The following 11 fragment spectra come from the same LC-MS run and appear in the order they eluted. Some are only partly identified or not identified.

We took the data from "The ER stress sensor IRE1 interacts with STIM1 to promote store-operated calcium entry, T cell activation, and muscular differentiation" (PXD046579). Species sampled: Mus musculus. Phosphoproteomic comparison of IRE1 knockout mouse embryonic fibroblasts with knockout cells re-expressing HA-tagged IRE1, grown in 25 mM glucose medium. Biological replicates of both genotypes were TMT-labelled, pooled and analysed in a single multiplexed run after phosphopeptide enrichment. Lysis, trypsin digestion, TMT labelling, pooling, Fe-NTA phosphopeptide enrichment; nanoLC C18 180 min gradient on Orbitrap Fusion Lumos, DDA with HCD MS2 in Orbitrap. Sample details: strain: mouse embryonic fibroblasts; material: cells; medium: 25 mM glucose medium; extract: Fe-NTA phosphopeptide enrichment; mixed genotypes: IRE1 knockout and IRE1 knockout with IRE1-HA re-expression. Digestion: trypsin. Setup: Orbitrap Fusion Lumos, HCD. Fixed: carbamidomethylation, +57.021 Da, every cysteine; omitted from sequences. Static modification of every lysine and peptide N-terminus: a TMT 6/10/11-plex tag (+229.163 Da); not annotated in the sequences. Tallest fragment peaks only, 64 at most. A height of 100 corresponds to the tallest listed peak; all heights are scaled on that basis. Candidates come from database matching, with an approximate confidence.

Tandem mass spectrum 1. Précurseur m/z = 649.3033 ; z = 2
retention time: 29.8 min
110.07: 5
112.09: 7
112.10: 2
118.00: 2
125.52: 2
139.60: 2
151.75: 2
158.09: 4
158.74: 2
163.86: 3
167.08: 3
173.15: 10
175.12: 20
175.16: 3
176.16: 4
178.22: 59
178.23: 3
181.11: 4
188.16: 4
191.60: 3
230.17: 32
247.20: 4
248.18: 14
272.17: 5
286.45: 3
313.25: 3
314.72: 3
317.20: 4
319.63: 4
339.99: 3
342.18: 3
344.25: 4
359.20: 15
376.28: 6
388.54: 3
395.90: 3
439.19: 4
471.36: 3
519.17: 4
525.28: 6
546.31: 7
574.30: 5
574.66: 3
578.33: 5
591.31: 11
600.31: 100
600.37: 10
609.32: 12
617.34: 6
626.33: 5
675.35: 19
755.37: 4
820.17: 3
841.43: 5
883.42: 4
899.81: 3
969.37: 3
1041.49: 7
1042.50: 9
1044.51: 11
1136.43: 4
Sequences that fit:
1. SQETPS(ph)PSR (99%)
Bonds covered: 5 of 8 | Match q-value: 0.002
Labelled peaks:
| m/z | ion |
|---|---|
| 112.09 | R-NH3 immonium |
| 158.09 | y1-NH3+ |
| 175.12 | y1+ |
| 230.17 | intact tag |
| 317.20 | b1+ |
| 342.18 | y3-NH3+ |
| 359.20 | y3+ |
| 525.28 | y5-H3PO4+ |
| 546.31 | a3+ |
| 574.30 | b3+ |
| 600.31 | p-H3PO4++ |
| 626.33 | y6-H3PO4+ |
| 675.35 | b4+ |
| 841.43 | b6-H3PO4+ |
| 883.42 | y8-H3PO4+ |

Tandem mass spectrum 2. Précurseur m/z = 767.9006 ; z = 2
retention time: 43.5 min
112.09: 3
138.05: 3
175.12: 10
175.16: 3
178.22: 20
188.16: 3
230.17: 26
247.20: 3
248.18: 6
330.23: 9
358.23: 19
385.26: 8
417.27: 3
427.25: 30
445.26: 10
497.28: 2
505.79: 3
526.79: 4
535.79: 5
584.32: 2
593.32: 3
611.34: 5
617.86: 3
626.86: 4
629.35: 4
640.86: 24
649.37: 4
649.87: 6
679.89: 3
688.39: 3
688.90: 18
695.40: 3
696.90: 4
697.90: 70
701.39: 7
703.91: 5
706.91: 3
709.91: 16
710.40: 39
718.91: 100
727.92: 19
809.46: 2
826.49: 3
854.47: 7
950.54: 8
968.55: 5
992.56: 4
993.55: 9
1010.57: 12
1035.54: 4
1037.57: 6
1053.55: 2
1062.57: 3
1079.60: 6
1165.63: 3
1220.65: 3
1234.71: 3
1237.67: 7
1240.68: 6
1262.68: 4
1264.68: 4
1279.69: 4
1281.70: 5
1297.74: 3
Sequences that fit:
1. QS(ph)PSPSTRPIR (95%)
Bonds covered: 5 of 10 | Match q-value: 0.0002
Labelled peaks:
| m/z | ion |
|---|---|
| 112.09 | R-NH3 immonium |
| 175.12 | y1+ |
| 230.17 | intact tag |
| 330.23 | a1+ |
| 358.23 | b1+ |
| 385.26 | y3+ |
| 427.25 | b2-H3PO4+ |
| 497.28 | y9-NH3++ |
| 505.79 | y9++ |
| 526.79 | b8-H3PO4++ |
| 611.34 | b4-H3PO4+ |
| 718.91 | p-H3PO4++ |
| 809.46 | y7-NH3+ |
| 826.49 | y7+ |
| 992.56 | y9-H2O+ |
| 993.55 | y9-NH3+ |
| 1010.57 | y9+ |
| 1079.60 | y10-H3PO4+ |

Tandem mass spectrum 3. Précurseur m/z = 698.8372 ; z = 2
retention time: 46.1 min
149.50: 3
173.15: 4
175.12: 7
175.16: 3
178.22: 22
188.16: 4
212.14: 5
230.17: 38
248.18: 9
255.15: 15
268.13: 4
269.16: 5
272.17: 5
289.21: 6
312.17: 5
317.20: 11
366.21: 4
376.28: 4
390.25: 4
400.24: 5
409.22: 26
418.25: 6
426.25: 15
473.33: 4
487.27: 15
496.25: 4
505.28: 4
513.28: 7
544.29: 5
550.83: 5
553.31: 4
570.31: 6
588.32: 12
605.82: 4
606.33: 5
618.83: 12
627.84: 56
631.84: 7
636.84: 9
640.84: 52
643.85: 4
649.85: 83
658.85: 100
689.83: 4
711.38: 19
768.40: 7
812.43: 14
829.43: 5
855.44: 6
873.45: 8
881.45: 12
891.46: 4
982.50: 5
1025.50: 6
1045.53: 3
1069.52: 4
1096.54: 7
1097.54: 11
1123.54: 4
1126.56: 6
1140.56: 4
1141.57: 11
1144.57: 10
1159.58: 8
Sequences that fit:
1. STS(ph)TPTSPGPR (70%)
2. STST(ph)PTSPGPR (30%)
The peaks do not settle the modification site.
Labelled peaks, taking the likeliest candidate:
| m/z | ion |
|---|---|
| 175.12 | y1+ |
| 230.17 | intact tag |
| 255.15 | y2-NH3+ |
| 272.17 | y2+ |
| 289.21 | a1+ |
| 312.17 | y3-NH3+ |
| 317.20 | b1+ |
| 390.25 | a2+ |
| 400.24 | b2-H2O+ |
| 409.22 | y4-NH3+ |
| 418.25 | b2+ |
| 426.25 | y4+ |
| 487.27 | b3-H3PO4+ |
| 496.25 | y5-NH3+ |
| 513.28 | y5+ |
| 588.32 | b4-H3PO4+ |
| 649.85 | p-H3PO4++ |
| 689.83 | p-H2O++ |
| 711.38 | y7+ |
| 812.43 | y8+ |
| 873.45 | b7-H3PO4+ |
| 881.45 | y9-H3PO4+ |
| 982.50 | y10-H3PO4+ |

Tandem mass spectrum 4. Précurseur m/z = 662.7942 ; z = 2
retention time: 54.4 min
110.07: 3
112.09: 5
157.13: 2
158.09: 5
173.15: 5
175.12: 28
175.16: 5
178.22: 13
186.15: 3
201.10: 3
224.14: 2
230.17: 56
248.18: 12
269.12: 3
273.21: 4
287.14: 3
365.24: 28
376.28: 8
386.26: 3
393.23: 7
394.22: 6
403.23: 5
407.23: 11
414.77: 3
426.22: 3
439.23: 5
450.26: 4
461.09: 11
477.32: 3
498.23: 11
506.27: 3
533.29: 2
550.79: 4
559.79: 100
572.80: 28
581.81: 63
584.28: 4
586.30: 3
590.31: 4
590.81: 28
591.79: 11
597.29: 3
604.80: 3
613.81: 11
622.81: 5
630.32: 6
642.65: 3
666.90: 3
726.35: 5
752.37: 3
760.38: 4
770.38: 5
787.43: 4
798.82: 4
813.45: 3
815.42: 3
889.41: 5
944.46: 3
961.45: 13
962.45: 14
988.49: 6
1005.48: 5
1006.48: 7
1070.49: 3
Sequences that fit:
1. YGM(ox)GTS(ph)VER (65%)
2. YGM(ox)GT(ph)SVER (35%)
The peaks do not settle the modification site.
Labelled peaks, taking the likeliest candidate:
| m/z | ion |
|---|---|
| 112.09 | R-NH3 immonium |
| 158.09 | y1-NH3+ |
| 175.12 | y1+ |
| 230.17 | intact tag |
| 287.14 | y2-NH3+ |
| 365.24 | a1+ |
| 393.23 | b1+ |
| 403.23 | y3+ |
| 450.26 | b2+ |
| 533.29 | b3-CH4SO+ |
| 590.31 | b4-CH4SO+ |
| 597.29 | b3+ |
| 613.81 | p-H3PO4++ |
| 630.32 | y6-H3PO4+ |

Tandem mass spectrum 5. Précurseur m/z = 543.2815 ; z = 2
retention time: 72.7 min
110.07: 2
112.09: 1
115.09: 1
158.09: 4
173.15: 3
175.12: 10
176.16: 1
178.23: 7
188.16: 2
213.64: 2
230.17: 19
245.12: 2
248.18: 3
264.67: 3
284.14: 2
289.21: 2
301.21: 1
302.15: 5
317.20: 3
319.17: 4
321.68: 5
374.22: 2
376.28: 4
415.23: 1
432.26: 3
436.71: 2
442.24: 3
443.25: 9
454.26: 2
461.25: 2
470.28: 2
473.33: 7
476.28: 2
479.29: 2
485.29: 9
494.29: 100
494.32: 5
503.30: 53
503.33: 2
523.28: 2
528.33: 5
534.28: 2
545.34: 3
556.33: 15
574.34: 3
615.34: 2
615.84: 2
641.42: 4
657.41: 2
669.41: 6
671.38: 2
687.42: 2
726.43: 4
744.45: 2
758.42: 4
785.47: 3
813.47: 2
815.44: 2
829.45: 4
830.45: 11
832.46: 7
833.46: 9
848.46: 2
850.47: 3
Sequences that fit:
1. SGS(ph)IIGSR (99%)
Bonds covered: 6 of 7
Labelled peaks:
| m/z | ion |
|---|---|
| 112.09 | R-NH3 immonium |
| 158.09 | y1-NH3+ |
| 175.12 | y1+ |
| 230.17 | intact tag |
| 245.12 | y2-NH3+ |
| 289.21 | a1+ |
| 302.15 | y3-NH3+ |
| 317.20 | b1+ |
| 319.17 | y3+ |
| 374.22 | b2+ |
| 415.23 | y4-NH3+ |
| 432.26 | y4+ |
| 443.25 | b3-H3PO4+ |
| 494.29 | p-H3PO4++ |
| 534.28 | p-H2O++ |
| 545.34 | y5+ |
| 556.33 | b4-H3PO4+ |
| 669.41 | b5-H3PO4+ |
| 671.38 | y7-H3PO4+ |
| 726.43 | b6-H3PO4+ |
| 813.47 | b7-H3PO4+ |

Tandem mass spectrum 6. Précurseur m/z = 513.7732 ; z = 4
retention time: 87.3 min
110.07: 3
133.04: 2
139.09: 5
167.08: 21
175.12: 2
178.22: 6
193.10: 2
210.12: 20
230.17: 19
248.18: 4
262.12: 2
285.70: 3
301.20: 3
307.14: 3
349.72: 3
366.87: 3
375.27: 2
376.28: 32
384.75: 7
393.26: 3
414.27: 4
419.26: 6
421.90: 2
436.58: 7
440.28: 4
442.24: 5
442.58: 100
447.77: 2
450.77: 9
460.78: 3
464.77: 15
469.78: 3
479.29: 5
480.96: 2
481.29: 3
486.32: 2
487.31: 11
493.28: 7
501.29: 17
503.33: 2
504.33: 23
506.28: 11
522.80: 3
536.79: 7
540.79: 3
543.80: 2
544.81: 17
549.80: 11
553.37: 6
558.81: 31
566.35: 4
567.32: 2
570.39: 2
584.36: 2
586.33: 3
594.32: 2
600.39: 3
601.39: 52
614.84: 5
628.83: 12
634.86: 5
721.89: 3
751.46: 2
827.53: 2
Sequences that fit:
1. RALPTCTSAS(ph)PPQK (70%)
2. RALPTCT(ph)SASPPQK (25%)
3. RALPTCTS(ph)ASPPQK (5%)
The peaks do not settle the modification site.
Labelled peaks, taking the likeliest candidate:
| m/z | ion |
|---|---|
| 133.04 | C(cam) immonium |
| 230.17 | intact tag |
| 285.70 | b3++ |
| 301.20 | y3++ |
| 349.72 | y4++ |
| 376.28 | y1+ |
| 384.75 | b5++ |
| 440.28 | b2-NH3+ |
| 464.77 | b6++ |
| 486.32 | y2-H2O+ |
| 487.31 | y2-NH3+ |
| 504.33 | y2+ |
| 506.28 | b7-H2O++ |
| 549.80 | b8-H2O++ |
| 553.37 | b3-NH3+ |
| 558.81 | b8++ |
| 570.39 | b3+ |
| 584.36 | y3-NH3+ |
| 594.32 | b9++ |
| 601.39 | y3+ |
| 628.83 | b10-H3PO4++ |
| 751.46 | b5-NH3+ |

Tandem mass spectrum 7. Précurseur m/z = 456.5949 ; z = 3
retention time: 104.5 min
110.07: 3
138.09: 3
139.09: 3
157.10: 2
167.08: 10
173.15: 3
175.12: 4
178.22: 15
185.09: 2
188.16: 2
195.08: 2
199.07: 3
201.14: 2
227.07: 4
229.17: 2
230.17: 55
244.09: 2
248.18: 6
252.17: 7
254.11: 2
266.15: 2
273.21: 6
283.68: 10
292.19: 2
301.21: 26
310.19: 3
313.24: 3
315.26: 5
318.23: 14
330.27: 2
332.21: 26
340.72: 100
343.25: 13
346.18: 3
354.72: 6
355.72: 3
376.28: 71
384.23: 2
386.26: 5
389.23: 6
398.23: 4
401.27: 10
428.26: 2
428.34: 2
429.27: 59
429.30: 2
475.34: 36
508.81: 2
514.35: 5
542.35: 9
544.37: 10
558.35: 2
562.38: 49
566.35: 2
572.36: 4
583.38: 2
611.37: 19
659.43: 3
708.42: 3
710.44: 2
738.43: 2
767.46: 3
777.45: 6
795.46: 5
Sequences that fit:
1. AQLS(ph)PSVK (99%)
Bonds covered: 7 of 7 | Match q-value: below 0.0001
Labelled peaks:
| m/z | ion |
|---|---|
| 157.10 | internal PS-CO |
| 167.08 | internal PS-H2O |
| 185.09 | internal PS |
| 230.17 | intact tag |
| 273.21 | a1+ |
| 301.21 | b1+ |
| 376.28 | y1+ |
| 401.27 | a2+ |
| 429.27 | b2+ |
| 475.34 | y2+ |
| 514.35 | a3+ |
| 542.35 | b3+ |
| 544.37 | y3-H2O+ |
| 562.38 | y3+ |
| 611.37 | b4-H3PO4+ |
| 659.43 | y4+ |
| 708.42 | b5-H3PO4+ |
| 795.46 | b6-H3PO4+ |

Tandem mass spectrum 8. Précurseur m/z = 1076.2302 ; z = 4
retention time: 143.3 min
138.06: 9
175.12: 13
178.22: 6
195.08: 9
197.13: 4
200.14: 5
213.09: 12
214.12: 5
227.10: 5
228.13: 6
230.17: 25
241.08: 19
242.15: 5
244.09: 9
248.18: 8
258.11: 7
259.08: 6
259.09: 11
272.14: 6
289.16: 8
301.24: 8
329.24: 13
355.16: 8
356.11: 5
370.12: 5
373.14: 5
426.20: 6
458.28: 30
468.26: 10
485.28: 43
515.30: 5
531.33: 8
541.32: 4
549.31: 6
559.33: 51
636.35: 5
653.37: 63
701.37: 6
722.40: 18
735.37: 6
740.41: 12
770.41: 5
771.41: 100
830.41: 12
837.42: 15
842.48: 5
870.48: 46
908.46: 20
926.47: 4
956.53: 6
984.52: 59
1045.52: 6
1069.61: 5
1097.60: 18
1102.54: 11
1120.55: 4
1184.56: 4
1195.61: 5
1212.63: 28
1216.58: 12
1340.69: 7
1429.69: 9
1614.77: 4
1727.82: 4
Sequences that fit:
1. VETPDVNLDQEEEIQM(ox)ETDEGQGGVNGHADS(ph)PAPVNR (99%)
Bonds covered: 14 of 36
Labelled peaks:
| m/z | ion |
|---|---|
| 175.12 | y1+ |
| 197.13 | internal PV |
| 200.14 | internal NL-CO |
| 213.09 | internal PD |
| 214.12 | internal VN |
| 228.13 | internal NL |
| 230.17 | intact tag |
| 241.08 | internal EE-H2O |
| 242.15 | internal IQ |
| 244.09 | internal DQ |
| 258.11 | internal QE |
| 259.09 | internal EE |
| 272.14 | y2-NH3+ |
| 289.16 | y2+ |
| 301.24 | a1+ |
| 329.24 | b1+ |
| 373.14 | internal DQE |
| 426.20 | internal PDVN |
| 458.28 | b2+ |
| 468.26 | y4-NH3+ |
| 485.28 | y4+ |
| 531.33 | a3+ |
| 541.32 | b3-H2O+ |
| 559.33 | b3+ |
| 636.35 | y6-NH3+ |
| 653.37 | y6+ |
| 722.40 | y7-H3PO4+ |
| 771.41 | b5+ |
| 837.42 | y8-H3PO4+ |
| 842.48 | a6+ |
| 870.48 | b6+ |
| 908.46 | y9-H3PO4+ |
| 956.53 | a7+ |
| 984.52 | b7+ |
| 1045.52 | y10-H3PO4+ |
| 1069.61 | a8+ |
| 1097.60 | b8+ |
| 1102.54 | y11-H3PO4+ |
| 1195.61 | b9-NH3+ |
| 1212.63 | b9+ |
| 1216.58 | y12-H3PO4+ |
| 1340.69 | b10+ |
| 1429.69 | y15-H3PO4+ |
| 1614.77 | y17-H3PO4+ |
| 1727.82 | b13+ |

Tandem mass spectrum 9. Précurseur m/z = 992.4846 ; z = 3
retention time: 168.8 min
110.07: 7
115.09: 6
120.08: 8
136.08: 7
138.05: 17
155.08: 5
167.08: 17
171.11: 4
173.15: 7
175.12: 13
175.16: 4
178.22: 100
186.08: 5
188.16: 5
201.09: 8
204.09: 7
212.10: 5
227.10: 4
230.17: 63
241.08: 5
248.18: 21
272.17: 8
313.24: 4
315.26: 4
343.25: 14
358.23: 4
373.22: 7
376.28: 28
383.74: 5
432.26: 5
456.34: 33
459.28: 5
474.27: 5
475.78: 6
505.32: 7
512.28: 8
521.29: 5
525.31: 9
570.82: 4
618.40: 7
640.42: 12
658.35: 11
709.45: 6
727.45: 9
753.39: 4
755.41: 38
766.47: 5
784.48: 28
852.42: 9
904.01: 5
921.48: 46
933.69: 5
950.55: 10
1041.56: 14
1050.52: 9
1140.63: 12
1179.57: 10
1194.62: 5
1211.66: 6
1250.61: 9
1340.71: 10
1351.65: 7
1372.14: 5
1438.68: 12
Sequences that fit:
1. LLPSSGPCVAEVSTAEEPS(ph)PPSTPTR (99%)
Bonds covered: 14 of 25
Labelled peaks:
| m/z | ion |
|---|---|
| 155.08 | internal GP |
| 171.11 | internal VA |
| 175.12 | y1+ |
| 201.09 | internal AE |
| 227.10 | internal EP |
| 230.17 | intact tag |
| 315.26 | a1+ |
| 343.25 | b1+ |
| 373.22 | y3+ |
| 456.34 | b2+ |
| 474.27 | y4+ |
| 640.42 | b4+ |
| 658.35 | y6+ |
| 709.45 | b5-H2O+ |
| 727.45 | b5+ |
| 755.41 | y7+ |
| 766.47 | b6-H2O+ |
| 784.48 | b6+ |
| 921.48 | y9-H3PO4+ |
| 1041.56 | b8+ |
| 1050.52 | y10-H3PO4+ |
| 1140.63 | b9+ |
| 1179.57 | y11-H3PO4+ |
| 1211.66 | b10+ |
| 1250.61 | y12-H3PO4+ |
| 1340.71 | b11+ |
| 1351.65 | y13-H3PO4+ |
| 1438.68 | y14-H3PO4+ |

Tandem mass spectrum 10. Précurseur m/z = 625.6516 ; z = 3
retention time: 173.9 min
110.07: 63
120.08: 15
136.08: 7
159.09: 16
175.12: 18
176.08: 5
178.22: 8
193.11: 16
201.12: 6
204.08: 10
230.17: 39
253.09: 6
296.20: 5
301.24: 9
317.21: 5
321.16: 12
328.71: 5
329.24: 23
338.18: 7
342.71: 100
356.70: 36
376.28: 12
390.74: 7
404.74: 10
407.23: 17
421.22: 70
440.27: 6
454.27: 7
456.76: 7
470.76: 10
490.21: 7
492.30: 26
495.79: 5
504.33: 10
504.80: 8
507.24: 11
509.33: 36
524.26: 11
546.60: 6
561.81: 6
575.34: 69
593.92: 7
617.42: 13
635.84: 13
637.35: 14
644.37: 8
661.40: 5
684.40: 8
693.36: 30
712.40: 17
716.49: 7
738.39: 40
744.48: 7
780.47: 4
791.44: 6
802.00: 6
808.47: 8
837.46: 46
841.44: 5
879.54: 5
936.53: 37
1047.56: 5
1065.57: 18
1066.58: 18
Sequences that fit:
1. VYT(ph)HEVVTLWYR (99%)
Bonds covered: 10 of 11 | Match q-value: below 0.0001
Labelled peaks:
| m/z | ion |
|---|---|
| 110.07 | H immonium |
| 136.08 | Y immonium |
| 159.09 | W immonium |
| 175.12 | y1+ |
| 201.12 | internal VT |
| 230.17 | intact tag |
| 301.24 | a1+ |
| 321.16 | y2-NH3+ |
| 329.24 | b1+ |
| 338.18 | y2+ |
| 356.70 | b4-H3PO4++ |
| 421.22 | b5-H3PO4++ |
| 470.76 | b6-H3PO4++ |
| 492.30 | b2+ |
| 507.24 | y3-NH3+ |
| 524.26 | y3+ |
| 575.34 | b3-H3PO4+ |
| 637.35 | y4+ |
| 712.40 | b4-H3PO4+ |
| 738.39 | y5+ |
| 837.46 | y6+ |
| 841.44 | b5-H3PO4+ |
| 936.53 | y7+ |
| 1047.56 | y8-H2O+ |
| 1065.57 | y8+ |
| 1066.58 | y8+ M+1 |

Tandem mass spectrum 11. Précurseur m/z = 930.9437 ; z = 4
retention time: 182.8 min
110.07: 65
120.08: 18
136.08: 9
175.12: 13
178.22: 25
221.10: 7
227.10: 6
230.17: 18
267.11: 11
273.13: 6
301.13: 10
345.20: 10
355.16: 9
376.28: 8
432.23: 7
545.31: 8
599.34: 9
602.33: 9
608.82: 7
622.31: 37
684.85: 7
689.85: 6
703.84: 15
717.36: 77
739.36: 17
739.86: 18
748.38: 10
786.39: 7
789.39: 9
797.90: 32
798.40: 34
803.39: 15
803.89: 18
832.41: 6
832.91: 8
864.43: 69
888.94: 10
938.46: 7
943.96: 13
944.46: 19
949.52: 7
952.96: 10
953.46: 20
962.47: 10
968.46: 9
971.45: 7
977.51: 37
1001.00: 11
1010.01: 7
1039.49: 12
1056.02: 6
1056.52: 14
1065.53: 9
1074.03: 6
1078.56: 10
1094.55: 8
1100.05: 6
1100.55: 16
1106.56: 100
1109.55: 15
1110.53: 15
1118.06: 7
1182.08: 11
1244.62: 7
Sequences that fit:
1. DSLGDFIEHYAQLGPSS(ph)PEQLAAGAEEGGGPRR (95%)
Bonds covered: 17 of 32
Labelled peaks:
| m/z | ion |
|---|---|
| 110.07 | H immonium |
| 120.08 | F immonium |
| 136.08 | Y immonium |
| 175.12 | y1+ |
| 227.10 | internal PE |
| 230.17 | intact tag |
| 267.11 | internal EH |
| 273.13 | internal HY-CO |
| 301.13 | internal HY |
| 345.20 | b1+ |
| 355.16 | internal PEQ |
| 432.23 | b2+ |
| 545.31 | b3+ |
| 599.34 | y6+ |
| 602.33 | b4+ |
| 622.31 | b9++ |
| 684.85 | y14++ |
| 703.84 | b10++ |
| 717.36 | b5+ |
| 739.36 | b11++ |
| 739.86 | b11++ M+1 |
| 789.39 | y16-NH3++ |
| 797.90 | y16++ |
| 798.40 | y16++ M+1 |
| 803.39 | b12++ |
| 803.89 | b12++ M+1 |
| 832.41 | y17-H3PO4++ |
| 832.91 | y17-H3PO4++ M+1 |
| 864.43 | b6+ |
| 949.52 | a7+ |
| 952.96 | y20-H3PO4++ |
| 953.46 | y20-H3PO4++ M+1 |
| 968.46 | y10-NH3+ |
| 977.51 | b7+ |
| 1039.49 | y11-NH3+ |
| 1056.52 | y11+ |
| 1078.56 | a8+ |
| 1106.56 | b8+ |
| 1109.55 | y12-H2O+ |
| 1110.53 | y12-NH3+ |